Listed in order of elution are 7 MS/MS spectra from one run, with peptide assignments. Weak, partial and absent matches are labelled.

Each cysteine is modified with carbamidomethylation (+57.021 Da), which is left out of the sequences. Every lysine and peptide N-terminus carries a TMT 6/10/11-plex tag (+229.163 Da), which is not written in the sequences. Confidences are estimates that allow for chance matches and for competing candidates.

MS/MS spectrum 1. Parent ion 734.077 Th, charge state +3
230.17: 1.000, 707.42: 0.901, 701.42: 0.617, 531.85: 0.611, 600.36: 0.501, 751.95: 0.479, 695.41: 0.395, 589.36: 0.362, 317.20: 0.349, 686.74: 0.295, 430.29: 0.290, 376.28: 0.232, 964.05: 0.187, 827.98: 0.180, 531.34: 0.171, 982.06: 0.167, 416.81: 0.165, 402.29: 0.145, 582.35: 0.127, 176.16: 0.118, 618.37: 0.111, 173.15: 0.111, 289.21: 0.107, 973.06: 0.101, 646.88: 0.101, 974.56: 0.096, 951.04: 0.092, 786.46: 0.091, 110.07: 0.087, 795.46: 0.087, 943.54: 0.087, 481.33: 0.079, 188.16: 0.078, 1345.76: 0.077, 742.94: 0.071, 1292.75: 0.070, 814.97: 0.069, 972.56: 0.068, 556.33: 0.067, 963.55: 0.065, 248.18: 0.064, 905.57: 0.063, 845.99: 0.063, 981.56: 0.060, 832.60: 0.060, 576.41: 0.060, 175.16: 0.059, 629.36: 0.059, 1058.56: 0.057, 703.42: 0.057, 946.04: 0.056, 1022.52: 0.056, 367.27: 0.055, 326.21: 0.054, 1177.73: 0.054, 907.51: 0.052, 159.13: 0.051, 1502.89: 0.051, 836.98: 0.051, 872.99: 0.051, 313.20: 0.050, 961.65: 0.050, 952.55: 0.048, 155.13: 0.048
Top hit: SLTS[+79.9663]PLDDTEVKK 99%
Marked peaks:
230.17: 1.000 = whole tag, 707.42: 0.901 = unassigned, 701.42: 0.617 = p-H3PO4³⁺, 531.85: 0.611 = y5²⁺, 600.36: 0.501 = b4-H3PO4, 751.95: 0.479 = y9²⁺, 695.41: 0.395 = unassigned, 589.36: 0.362 = y6²⁺, 317.20: 0.349 = b1, 686.74: 0.295 = unassigned, 430.29: 0.290 = b2, 376.28: 0.232 = y1, 964.05: 0.187 = unassigned, 827.98: 0.180 = unassigned, 531.34: 0.171 = b3, 982.06: 0.167 = unassigned, 416.81: 0.165 = y3²⁺, 402.29: 0.145 = a2, 582.35: 0.127 = unassigned, 176.16: 0.118 = unassigned, 618.37: 0.111 = unassigned, 173.15: 0.111 = unassigned, 289.21: 0.107 = a1, 973.06: 0.101 = unassigned, 646.88: 0.101 = y7²⁺, 974.56: 0.096 = unassigned, 951.04: 0.092 = unassigned, 786.46: 0.091 = y10-H3PO4²⁺, 110.07: 0.087 = unassigned, 795.46: 0.087 = unassigned, 943.54: 0.087 = unassigned, 481.33: 0.079 = y4²⁺, 188.16: 0.078 = unassigned, 1345.76: 0.077 = unassigned, 742.94: 0.071 = y9-H2O²⁺, 1292.75: 0.070 = y7, 814.97: 0.069 = unassigned, 972.56: 0.068 = unassigned, 556.33: 0.067 = unassigned, 963.55: 0.065 = unassigned, 248.18: 0.064 = unassigned, 905.57: 0.063 = unassigned, 845.99: 0.063 = unassigned, 981.56: 0.060 = unassigned, 832.60: 0.060 = y3, 576.41: 0.060 = unassigned, 175.16: 0.059 = unassigned, 629.36: 0.059 = unassigned, 1058.56: 0.057 = unassigned, 703.42: 0.057 = y8²⁺, 946.04: 0.056 = unassigned, 1022.52: 0.056 = unassigned, 367.27: 0.055 = y2²⁺, 326.21: 0.054 = unassigned, 1177.73: 0.054 = y6, 907.51: 0.052 = unassigned, 159.13: 0.051 = unassigned, 1502.89: 0.051 = y9, 836.98: 0.051 = y11-H3PO4²⁺, 872.99: 0.051 = unassigned, 313.20: 0.050 = unassigned, 961.65: 0.050 = y4, 952.55: 0.048 = unassigned, 155.13: 0.048 = unassigned

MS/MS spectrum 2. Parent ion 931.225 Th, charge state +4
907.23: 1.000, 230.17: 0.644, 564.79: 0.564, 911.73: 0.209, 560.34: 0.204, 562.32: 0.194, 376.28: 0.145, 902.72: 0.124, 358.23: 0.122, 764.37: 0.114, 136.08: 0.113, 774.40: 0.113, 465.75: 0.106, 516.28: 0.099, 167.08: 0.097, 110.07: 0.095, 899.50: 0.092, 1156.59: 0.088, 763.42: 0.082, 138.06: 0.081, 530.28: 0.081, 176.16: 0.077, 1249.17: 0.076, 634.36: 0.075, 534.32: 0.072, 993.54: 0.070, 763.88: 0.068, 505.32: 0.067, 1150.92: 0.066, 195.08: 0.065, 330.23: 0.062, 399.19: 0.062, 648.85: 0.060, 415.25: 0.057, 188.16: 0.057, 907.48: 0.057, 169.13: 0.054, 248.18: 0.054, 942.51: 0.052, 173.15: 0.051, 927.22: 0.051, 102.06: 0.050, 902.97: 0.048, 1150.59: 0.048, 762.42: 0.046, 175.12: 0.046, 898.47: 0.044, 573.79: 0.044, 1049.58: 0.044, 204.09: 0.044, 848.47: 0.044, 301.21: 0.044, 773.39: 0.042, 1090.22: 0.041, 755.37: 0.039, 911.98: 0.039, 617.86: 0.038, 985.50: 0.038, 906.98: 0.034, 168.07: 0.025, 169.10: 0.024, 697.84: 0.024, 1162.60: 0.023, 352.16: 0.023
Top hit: QGFPDRES[+79.9663]PVSDLTSTGLYQDKQEEK 95%
Marked peaks:
907.23: 1.000 = unassigned, 230.17: 0.644 = whole tag, 564.79: 0.564 = b8-H3PO4²⁺, 911.73: 0.209 = unassigned, 560.34: 0.204 = y5²⁺, 562.32: 0.194 = b3, 376.28: 0.145 = y1, 902.72: 0.124 = unassigned, 358.23: 0.122 = b1, 764.37: 0.114 = b12-H3PO4²⁺ iso1, 136.08: 0.113 = immonium Y, 774.40: 0.113 = b5, 465.75: 0.106 = b6²⁺, 516.28: 0.099 = unassigned, 167.08: 0.097 = unassigned, 110.07: 0.095 = unassigned, 899.50: 0.092 = unassigned, 1156.59: 0.088 = unassigned, 763.42: 0.082 = y8²⁺, 138.06: 0.081 = unassigned, 530.28: 0.081 = b7²⁺, 176.16: 0.077 = unassigned, 1249.17: 0.076 = unassigned, 634.36: 0.075 = y3, 534.32: 0.072 = a3, 993.54: 0.070 = unassigned, 763.88: 0.068 = b12-H3PO4²⁺, 505.32: 0.067 = y2, 1150.92: 0.066 = unassigned, 195.08: 0.065 = unassigned, 330.23: 0.062 = a1, 399.19: 0.062 = internal PVSD, 648.85: 0.060 = unassigned, 415.25: 0.057 = b2, 188.16: 0.057 = unassigned, 907.48: 0.057 = unassigned, 169.13: 0.054 = unassigned, 248.18: 0.054 = unassigned, 942.51: 0.052 = y12²⁺, 173.15: 0.051 = unassigned, 927.22: 0.051 = unassigned, 102.06: 0.050 = immonium E, 902.97: 0.048 = unassigned, 1150.59: 0.048 = unassigned, 762.42: 0.046 = y4, 175.12: 0.046 = unassigned, 898.47: 0.044 = unassigned, 573.79: 0.044 = unassigned, 1049.58: 0.044 = y14²⁺, 204.09: 0.044 = unassigned, 848.47: 0.044 = y10²⁺, 301.21: 0.044 = unassigned, 773.39: 0.042 = unassigned, 1090.22: 0.041 = unassigned, 755.37: 0.039 = unassigned, 911.98: 0.039 = unassigned, 617.86: 0.038 = y6²⁺, 985.50: 0.038 = unassigned, 906.98: 0.034 = unassigned, 168.07: 0.025 = unassigned, 169.10: 0.024 = unassigned, 697.84: 0.024 = unassigned, 1162.60: 0.023 = unassigned, 352.16: 0.023 = unassigned

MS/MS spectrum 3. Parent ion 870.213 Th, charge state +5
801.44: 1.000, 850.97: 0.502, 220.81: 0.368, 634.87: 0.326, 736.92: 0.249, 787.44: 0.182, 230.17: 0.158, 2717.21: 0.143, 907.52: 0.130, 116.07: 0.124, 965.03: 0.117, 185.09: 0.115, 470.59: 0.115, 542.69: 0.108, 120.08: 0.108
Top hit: VGGAKPAGGDFGEVLNSTANATSTM[+15.9949]TTEPPPEQM[+15.9949]TES[+79.9663]P 25%; alternatively VGGAKPAGGDFGEVLNSTANATS[+79.9663]TM[+15.9949]TTEPPPEQM[+15.9949]TESP 5%
Too few site-determining ions to place the modification firmly.
Marked peaks for the leading candidate:
801.44: 1.000 = b13²⁺, 850.97: 0.502 = b14²⁺, 220.81: 0.368 = unassigned, 634.87: 0.326 = b10²⁺, 736.92: 0.249 = b12²⁺, 787.44: 0.182 = unassigned, 230.17: 0.158 = whole tag, 2717.21: 0.143 = unassigned, 907.52: 0.130 = b15²⁺, 116.07: 0.124 = y1, 965.03: 0.117 = unassigned, 185.09: 0.115 = y2-H3PO4, 470.59: 0.115 = unassigned, 542.69: 0.108 = unassigned, 120.08: 0.108 = immonium F

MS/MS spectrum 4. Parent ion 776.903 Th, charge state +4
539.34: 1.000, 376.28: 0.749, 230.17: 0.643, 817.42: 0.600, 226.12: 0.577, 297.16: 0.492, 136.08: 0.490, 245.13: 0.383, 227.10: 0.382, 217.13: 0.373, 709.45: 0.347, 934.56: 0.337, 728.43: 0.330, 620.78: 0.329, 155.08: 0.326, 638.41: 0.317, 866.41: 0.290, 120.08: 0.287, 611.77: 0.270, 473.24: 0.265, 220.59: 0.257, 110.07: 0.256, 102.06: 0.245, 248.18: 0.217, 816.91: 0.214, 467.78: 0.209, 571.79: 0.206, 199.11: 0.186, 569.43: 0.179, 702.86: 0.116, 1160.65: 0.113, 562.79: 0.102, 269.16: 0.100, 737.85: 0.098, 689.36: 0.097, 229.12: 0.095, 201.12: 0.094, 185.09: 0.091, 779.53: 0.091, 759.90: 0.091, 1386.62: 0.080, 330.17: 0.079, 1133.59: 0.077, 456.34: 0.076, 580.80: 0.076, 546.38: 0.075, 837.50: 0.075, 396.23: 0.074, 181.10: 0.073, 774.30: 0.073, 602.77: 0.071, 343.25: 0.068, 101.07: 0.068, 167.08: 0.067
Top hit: RVSGGSGSSSS[+79.9663]PFLDLTPEPGAAVYK 45%; alternatively RVSGGSGSS[+79.9663]SSPFLDLTPEPGAAVYK 10%; alternatively RVSGGSGSSS[+79.9663]SPFLDLTPEPGAAVYK 10%; alternatively RVSGGSGS[+79.9663]SSSPFLDLTPEPGAAVYK 10%
Too few site-determining ions to place the modification firmly.
Marked peaks for the leading candidate:
539.34: 1.000 = y2, 376.28: 0.749 = y1, 230.17: 0.643 = whole tag, 817.42: 0.600 = unassigned, 226.12: 0.577 = internal PGA, 297.16: 0.492 = internal PGAA, 136.08: 0.490 = immonium Y, 245.13: 0.383 = unassigned, 227.10: 0.382 = unassigned, 217.13: 0.373 = unassigned, 709.45: 0.347 = y4, 934.56: 0.337 = y7, 728.43: 0.330 = unassigned, 620.78: 0.329 = b11-H2O²⁺, 155.08: 0.326 = unassigned, 638.41: 0.317 = y3, 866.41: 0.290 = unassigned, 120.08: 0.287 = immonium F, 611.77: 0.270 = unassigned, 473.24: 0.265 = internal PFLD, 220.59: 0.257 = unassigned, 110.07: 0.256 = unassigned, 102.06: 0.245 = immonium E, 248.18: 0.217 = unassigned, 816.91: 0.214 = b15-H3PO4²⁺, 467.78: 0.209 = y7²⁺, 571.79: 0.206 = unassigned, 199.11: 0.186 = unassigned, 569.43: 0.179 = unassigned, 702.86: 0.116 = b13-H3PO4²⁺, 1160.65: 0.113 = y9, 562.79: 0.102 = unassigned, 269.16: 0.100 = unassigned, 737.85: 0.098 = unassigned, 689.36: 0.097 = unassigned, 229.12: 0.095 = unassigned, 201.12: 0.094 = unassigned, 185.09: 0.091 = unassigned, 779.53: 0.091 = unassigned, 759.90: 0.091 = unassigned, 1386.62: 0.080 = unassigned, 330.17: 0.079 = internal DLT, 1133.59: 0.077 = unassigned, 456.34: 0.076 = unassigned, 580.80: 0.076 = b11-H3PO4²⁺, 546.38: 0.075 = unassigned, 837.50: 0.075 = y6, 396.23: 0.074 = internal PGAAV, 181.10: 0.073 = unassigned, 774.30: 0.073 = unassigned, 602.77: 0.071 = unassigned, 343.25: 0.068 = unassigned, 101.07: 0.068 = unassigned, 167.08: 0.067 = unassigned

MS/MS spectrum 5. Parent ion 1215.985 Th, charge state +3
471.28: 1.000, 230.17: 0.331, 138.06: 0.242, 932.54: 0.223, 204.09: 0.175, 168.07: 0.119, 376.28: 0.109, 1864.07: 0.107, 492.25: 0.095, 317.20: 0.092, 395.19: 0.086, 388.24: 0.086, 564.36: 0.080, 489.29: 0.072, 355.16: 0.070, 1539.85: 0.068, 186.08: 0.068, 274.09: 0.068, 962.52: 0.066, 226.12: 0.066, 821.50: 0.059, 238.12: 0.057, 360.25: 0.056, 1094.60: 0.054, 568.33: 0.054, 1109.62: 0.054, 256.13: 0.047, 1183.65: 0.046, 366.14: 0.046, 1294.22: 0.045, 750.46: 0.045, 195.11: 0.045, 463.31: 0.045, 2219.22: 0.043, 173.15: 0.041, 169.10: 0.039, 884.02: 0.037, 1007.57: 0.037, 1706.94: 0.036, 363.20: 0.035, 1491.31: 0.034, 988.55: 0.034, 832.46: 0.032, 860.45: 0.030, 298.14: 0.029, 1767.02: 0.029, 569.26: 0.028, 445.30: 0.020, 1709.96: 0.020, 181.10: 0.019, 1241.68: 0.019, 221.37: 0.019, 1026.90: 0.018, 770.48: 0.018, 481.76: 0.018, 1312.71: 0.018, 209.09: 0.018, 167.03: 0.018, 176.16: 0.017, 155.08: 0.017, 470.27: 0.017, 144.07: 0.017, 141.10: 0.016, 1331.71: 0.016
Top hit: SAT[+79.9663]PPPAEPASLPQEPPKAFSWASVTSK 99%
Marked peaks:
471.28: 1.000 = b3-H3PO4, 230.17: 0.331 = whole tag, 138.06: 0.242 = unassigned, 932.54: 0.223 = y13²⁺, 204.09: 0.175 = unassigned, 168.07: 0.119 = unassigned, 376.28: 0.109 = y1, 1864.07: 0.107 = y13, 492.25: 0.095 = internal PPPAE, 317.20: 0.092 = b1, 395.19: 0.086 = internal PPAE, 388.24: 0.086 = b2, 564.36: 0.080 = y3, 489.29: 0.072 = unassigned, 355.16: 0.070 = internal PQE, 1539.85: 0.068 = unassigned, 186.08: 0.068 = unassigned, 274.09: 0.068 = unassigned, 962.52: 0.066 = b8-H3PO4, 226.12: 0.066 = internal PQ, 821.50: 0.059 = y6, 238.12: 0.057 = internal PAS-H2O, 360.25: 0.056 = a2, 1094.60: 0.054 = y8, 568.33: 0.054 = b4-H3PO4, 1109.62: 0.054 = y16²⁺, 256.13: 0.047 = internal PAS, 1183.65: 0.046 = unassigned, 366.14: 0.046 = unassigned, 1294.22: 0.045 = unassigned, 750.46: 0.045 = y5, 195.11: 0.045 = internal PP, 463.31: 0.045 = y2, 2219.22: 0.043 = unassigned, 173.15: 0.041 = unassigned, 169.10: 0.039 = internal PA, 884.02: 0.037 = y12²⁺, 1007.57: 0.037 = y7, 1706.94: 0.036 = unassigned, 363.20: 0.035 = internal PPPA, 1491.31: 0.034 = unassigned, 988.55: 0.034 = y14-NH3²⁺, 832.46: 0.032 = unassigned, 860.45: 0.030 = unassigned, 298.14: 0.029 = internal PAE, 1767.02: 0.029 = y12, 569.26: 0.028 = b3, 445.30: 0.020 = y2-H2O, 1709.96: 0.020 = unassigned, 181.10: 0.019 = unassigned, 1241.68: 0.019 = y9, 221.37: 0.019 = unassigned, 1026.90: 0.018 = unassigned, 770.48: 0.018 = internal PPKAF, 481.76: 0.018 = unassigned, 1312.71: 0.018 = y10, 209.09: 0.018 = unassigned, 167.03: 0.018 = unassigned, 176.16: 0.017 = unassigned, 155.08: 0.017 = unassigned, 470.27: 0.017 = unassigned, 144.07: 0.017 = unassigned, 141.10: 0.016 = internal PA-CO, 1331.71: 0.016 = unassigned

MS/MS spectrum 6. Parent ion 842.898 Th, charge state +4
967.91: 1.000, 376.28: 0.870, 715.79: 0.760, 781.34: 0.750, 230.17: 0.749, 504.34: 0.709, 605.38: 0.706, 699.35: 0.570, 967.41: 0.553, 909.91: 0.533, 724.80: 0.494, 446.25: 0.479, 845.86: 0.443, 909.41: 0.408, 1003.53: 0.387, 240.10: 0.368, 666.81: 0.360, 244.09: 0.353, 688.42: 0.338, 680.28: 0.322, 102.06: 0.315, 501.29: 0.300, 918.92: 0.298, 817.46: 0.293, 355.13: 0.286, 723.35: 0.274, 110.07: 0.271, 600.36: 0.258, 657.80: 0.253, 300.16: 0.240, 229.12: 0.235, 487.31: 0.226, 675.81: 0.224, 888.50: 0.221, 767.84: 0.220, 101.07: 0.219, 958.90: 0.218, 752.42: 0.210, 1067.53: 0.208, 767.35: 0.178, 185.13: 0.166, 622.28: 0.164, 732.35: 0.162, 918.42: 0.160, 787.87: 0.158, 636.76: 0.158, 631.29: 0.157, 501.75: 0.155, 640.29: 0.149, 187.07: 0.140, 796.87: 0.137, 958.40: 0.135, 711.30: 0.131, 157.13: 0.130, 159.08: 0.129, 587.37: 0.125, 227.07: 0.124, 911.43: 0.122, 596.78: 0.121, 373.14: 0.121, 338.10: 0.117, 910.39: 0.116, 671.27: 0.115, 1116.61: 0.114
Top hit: SEPSS[+79.9663]PDHGSSAIEQDLAALDAEM[+15.9949]TQK 65%; alternatively SEPS[+79.9663]SPDHGSSAIEQDLAALDAEM[+15.9949]TQK 35%
Too few site-determining ions to place the modification firmly.
Marked peaks for the leading candidate:
967.91: 1.000 = b16²⁺ iso1, 376.28: 0.870 = y1, 715.79: 0.760 = b12-H2O²⁺, 781.34: 0.750 = b13²⁺, 230.17: 0.749 = whole tag, 504.34: 0.709 = y2, 605.38: 0.706 = y3, 699.35: 0.570 = b5-H3PO4, 967.41: 0.553 = b16²⁺, 909.91: 0.533 = unassigned, 724.80: 0.494 = b12²⁺, 446.25: 0.479 = b2, 845.86: 0.443 = b14²⁺, 909.41: 0.408 = unassigned, 1003.53: 0.387 = y7-CH4SO, 240.10: 0.368 = unassigned, 666.81: 0.360 = unassigned, 244.09: 0.353 = internal QD, 688.42: 0.338 = y4-CH4SO, 680.28: 0.322 = b11-H2O²⁺, 102.06: 0.315 = immonium E, 501.29: 0.300 = unassigned, 918.92: 0.298 = b16-H3PO4²⁺ iso1, 817.46: 0.293 = y5-CH4SO, 355.13: 0.286 = internal EQD-H2O, 723.35: 0.274 = unassigned, 110.07: 0.271 = immonium H, 600.36: 0.258 = unassigned, 657.80: 0.253 = unassigned, 300.16: 0.240 = internal DLA, 229.12: 0.235 = internal DL, 487.31: 0.226 = y2-NH3, 675.81: 0.224 = b12-H3PO4²⁺, 888.50: 0.221 = y6-CH4SO, 767.84: 0.220 = unassigned, 101.07: 0.219 = immonium Q, 958.90: 0.218 = b16-NH3²⁺, 752.42: 0.210 = y4, 1067.53: 0.208 = y7, 767.35: 0.178 = unassigned, 185.13: 0.166 = internal AI, 622.28: 0.164 = unassigned, 732.35: 0.162 = b13-H3PO4²⁺, 918.42: 0.160 = b16-H3PO4²⁺, 787.87: 0.158 = unassigned, 636.76: 0.158 = b10-H2O²⁺, 631.29: 0.157 = unassigned, 501.75: 0.155 = unassigned, 640.29: 0.149 = b11-H3PO4²⁺, 187.07: 0.140 = internal DA, 796.87: 0.137 = b14-H3PO4²⁺, 958.40: 0.135 = b16-H2O²⁺, 711.30: 0.131 = unassigned, 157.13: 0.130 = internal AI-CO, 159.08: 0.129 = internal SA, 587.37: 0.125 = y3-H2O, 227.07: 0.124 = unassigned, 911.43: 0.122 = b7-H3PO4, 596.78: 0.121 = b10-H3PO4²⁺, 373.14: 0.121 = internal EQD, 338.10: 0.117 = unassigned, 910.39: 0.116 = unassigned, 671.27: 0.115 = unassigned, 1116.61: 0.114 = y8-CH4SO

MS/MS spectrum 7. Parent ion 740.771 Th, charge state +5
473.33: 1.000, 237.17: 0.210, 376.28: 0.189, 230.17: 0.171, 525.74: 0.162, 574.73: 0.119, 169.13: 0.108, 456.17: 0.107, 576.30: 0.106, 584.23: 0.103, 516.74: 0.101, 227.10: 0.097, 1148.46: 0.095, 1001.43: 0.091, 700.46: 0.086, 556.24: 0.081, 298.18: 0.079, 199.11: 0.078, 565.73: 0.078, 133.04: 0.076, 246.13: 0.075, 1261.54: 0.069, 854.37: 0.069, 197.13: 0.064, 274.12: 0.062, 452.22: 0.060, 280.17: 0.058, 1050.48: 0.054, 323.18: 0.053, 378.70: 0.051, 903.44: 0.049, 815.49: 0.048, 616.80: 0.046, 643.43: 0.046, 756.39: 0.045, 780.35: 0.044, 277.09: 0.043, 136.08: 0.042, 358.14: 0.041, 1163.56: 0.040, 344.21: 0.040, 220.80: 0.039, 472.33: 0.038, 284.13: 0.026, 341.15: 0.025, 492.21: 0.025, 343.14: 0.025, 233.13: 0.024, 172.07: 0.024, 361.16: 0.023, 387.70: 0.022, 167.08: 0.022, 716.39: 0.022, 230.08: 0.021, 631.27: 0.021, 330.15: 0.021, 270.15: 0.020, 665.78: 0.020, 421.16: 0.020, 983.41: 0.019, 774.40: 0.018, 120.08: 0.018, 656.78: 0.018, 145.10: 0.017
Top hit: NYS[+79.9663]PTEM[+15.9949]ICISSLLPEGGDGAPVTANGGLPK 90%
Marked peaks:
473.33: 1.000 = y2, 237.17: 0.210 = y2²⁺, 376.28: 0.189 = y1, 230.17: 0.171 = whole tag, 525.74: 0.162 = unassigned, 574.73: 0.119 = unassigned, 169.13: 0.108 = internal PV-CO, 456.17: 0.107 = internal PEGGD, 576.30: 0.106 = b3-H3PO4, 584.23: 0.103 = unassigned, 516.74: 0.101 = unassigned, 227.10: 0.097 = internal PE, 1148.46: 0.095 = b7, 1001.43: 0.091 = b6, 700.46: 0.086 = y5, 556.24: 0.081 = unassigned, 298.18: 0.079 = internal PVT, 199.11: 0.078 = internal PT, 565.73: 0.078 = unassigned, 133.04: 0.076 = immonium C(cam), 246.13: 0.075 = internal IC-CO, 1261.54: 0.069 = b8, 854.37: 0.069 = b5-H2O, 197.13: 0.064 = internal PV, 274.12: 0.062 = internal IC, 452.22: 0.060 = unassigned, 280.17: 0.058 = internal PVT-H2O, 1050.48: 0.054 = b7-H3PO4, 323.18: 0.053 = unassigned, 378.70: 0.051 = unassigned, 903.44: 0.049 = b6-H3PO4, 815.49: 0.048 = unassigned, 616.80: 0.046 = unassigned, 643.43: 0.046 = y4, 756.39: 0.045 = unassigned, 780.35: 0.044 = unassigned, 277.09: 0.043 = internal EM[+15.9949], 136.08: 0.042 = immonium Y, 358.14: 0.041 = unassigned, 1163.56: 0.040 = b8-H3PO4, 344.21: 0.040 = b1, 220.80: 0.039 = unassigned, 472.33: 0.038 = unassigned, 284.13: 0.026 = internal PEG, 341.15: 0.025 = internal PEGG, 492.21: 0.025 = unassigned, 343.14: 0.025 = internal CIS-H2O, 233.13: 0.024 = unassigned, 172.07: 0.024 = internal NG, 361.16: 0.023 = internal CIS, 387.70: 0.022 = unassigned, 167.08: 0.022 = unassigned, 716.39: 0.022 = unassigned, 230.08: 0.021 = internal GGD, 631.27: 0.021 = unassigned, 330.15: 0.021 = unassigned, 270.15: 0.020 = unassigned, 665.78: 0.020 = unassigned, 421.16: 0.020 = internal M[+15.9949]IC, 983.41: 0.019 = b6-H2O, 774.40: 0.018 = b5-H3PO4, 120.08: 0.018 = unassigned, 656.78: 0.018 = unassigned, 145.10: 0.017 = unassigned

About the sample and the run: Sample organism: Mus musculus. Sample conditions: method: TMT labelled, phosphopeptide enrichment, LC-MS/MS. Digest: trypsin. For these spectra the fragmentation method was HCD.